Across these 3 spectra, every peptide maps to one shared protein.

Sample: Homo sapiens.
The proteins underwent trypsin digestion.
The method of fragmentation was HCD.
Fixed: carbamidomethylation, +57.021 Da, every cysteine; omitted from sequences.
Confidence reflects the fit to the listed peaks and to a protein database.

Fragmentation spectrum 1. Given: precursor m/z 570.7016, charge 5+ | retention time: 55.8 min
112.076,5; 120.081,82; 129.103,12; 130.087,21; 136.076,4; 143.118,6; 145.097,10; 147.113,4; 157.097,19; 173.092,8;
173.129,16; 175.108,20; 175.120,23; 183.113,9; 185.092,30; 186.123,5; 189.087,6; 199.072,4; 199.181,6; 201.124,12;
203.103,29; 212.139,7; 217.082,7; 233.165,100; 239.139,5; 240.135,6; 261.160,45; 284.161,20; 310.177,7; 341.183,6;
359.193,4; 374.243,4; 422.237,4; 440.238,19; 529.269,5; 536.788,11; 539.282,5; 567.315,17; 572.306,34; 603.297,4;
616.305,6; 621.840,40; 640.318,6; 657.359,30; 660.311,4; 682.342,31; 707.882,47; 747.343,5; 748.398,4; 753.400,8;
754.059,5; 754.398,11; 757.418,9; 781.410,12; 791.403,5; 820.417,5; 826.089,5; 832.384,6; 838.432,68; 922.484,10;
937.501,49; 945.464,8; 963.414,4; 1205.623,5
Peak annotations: 175.12 y1+ +R, 440.24 y3+ +QH, 640.32 y5+ +AE, 753.40 y6+ +L, 536.79 y8++ +YR, 572.31 y9++ +A, 621.84 y10++ +V, 657.36 y11++ +A, 707.88 y12++ +T, 757.42 y13++ +V, 922.48 y17++, 754.06 y22+++, 826.09 y24+++ +SE, 261.16 b2+ +FL, 374.24 b3+ +L, 1205.62 b13+, 233.17 a2+, 145.10 internal TA-CO, 173.09 internal TA, 173.13 internal LS-CO, 183.11 internal LS-H2O, 186.12 internal GK, 189.09 internal SE-CO, 199.07 internal SE-H2O, 201.12 internal LS, 217.08 internal SE, 120.08 immonium F, 136.08 immonium Y, 754.40 y22+++ iso1
Leading candidate: FLLSESGSGKGAAMVTAVAYRLAEQHR
Confidence: 99%
Competing matches: none close

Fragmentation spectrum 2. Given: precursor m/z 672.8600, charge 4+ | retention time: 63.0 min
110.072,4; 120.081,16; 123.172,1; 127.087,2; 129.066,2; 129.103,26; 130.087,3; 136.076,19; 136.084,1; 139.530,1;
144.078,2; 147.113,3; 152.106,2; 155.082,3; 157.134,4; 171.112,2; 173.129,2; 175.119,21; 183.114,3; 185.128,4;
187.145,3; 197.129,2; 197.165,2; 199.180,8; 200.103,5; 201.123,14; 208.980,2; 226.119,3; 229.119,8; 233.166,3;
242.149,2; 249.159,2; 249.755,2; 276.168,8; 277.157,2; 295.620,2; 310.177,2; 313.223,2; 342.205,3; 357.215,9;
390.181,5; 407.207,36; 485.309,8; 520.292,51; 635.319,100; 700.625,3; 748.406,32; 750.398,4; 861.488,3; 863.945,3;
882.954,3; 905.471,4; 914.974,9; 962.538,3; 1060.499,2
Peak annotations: 175.12 y1+ +R, 276.17 y2+ +T, 407.21 y3+ +M, 520.29 y4+ +I, 635.32 y5+ +D, 748.41 y6+ +I, 861.49 y7+ +L, 962.54 y8+ +T, 882.95 y15++, 357.22 b3+ +KID, 485.31 b4+ +K, 863.95 b14++, 390.18 y3-NH3+, 905.47 b15-H2O++, 173.13 internal LS-CO, 183.11 internal LS-H2O, 201.12 internal LS, 229.12 internal ID, 249.16 internal YL-CO, 277.16 internal YL, 342.21 internal LID, 136.08 immonium Y
Leading candidate: KIDKYLYAMRLSDETLIDIMTR
Confidence: 99%
Competing matches: none close

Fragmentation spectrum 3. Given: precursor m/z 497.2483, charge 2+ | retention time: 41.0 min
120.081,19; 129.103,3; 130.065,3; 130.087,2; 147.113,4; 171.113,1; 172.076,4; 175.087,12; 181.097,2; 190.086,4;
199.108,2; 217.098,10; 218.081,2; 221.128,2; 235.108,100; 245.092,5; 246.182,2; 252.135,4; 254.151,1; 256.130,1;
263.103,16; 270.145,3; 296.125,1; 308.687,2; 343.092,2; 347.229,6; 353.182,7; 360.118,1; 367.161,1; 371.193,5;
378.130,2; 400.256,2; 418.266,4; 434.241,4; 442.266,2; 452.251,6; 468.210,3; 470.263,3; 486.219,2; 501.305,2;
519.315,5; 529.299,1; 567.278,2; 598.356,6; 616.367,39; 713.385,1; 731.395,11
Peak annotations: 147.11 y1+ +K, 246.18 y2+ +V, 347.23 y3+ +T, 418.27 y4+ +A, 519.32 y5+ +T, 616.37 y6+ +P, 308.69 y6++, 731.40 y7+ +N(deam), 263.10 b2+ +DF, 378.13 b3+ +N(deam), 129.10 y1-H2O+, 130.09 y1-NH3+, 400.26 y4-H2O+, 501.31 y5-H2O+, 598.36 y6-H2O+, 713.39 y7-H2O+, 245.09 b2-H2O+, 360.12 b3-H2O+, 235.11 a2+, 171.11 internal PT-CO, 181.10 internal PT-H2O, 199.11 internal PT, 252.14 internal PTA-H2O, 270.15 internal PTA, 371.19 internal PTAT, 470.26 internal PTATV, 120.08 immonium F
Leading candidate: DFN(deam)PTATVK
Confidence: 99%
Competing matches: none close

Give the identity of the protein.
Hexokinase-1 (HK1, P19367).

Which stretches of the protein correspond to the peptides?
KIDKYLYAMRLSDETLIDIMTR (21-42), DFNPTATVK (54-62), FLLSESGSGKGAAMVTAVAYRLAEQHR (442-468).

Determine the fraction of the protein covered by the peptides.
6% coverage, from 58 of 917 residues.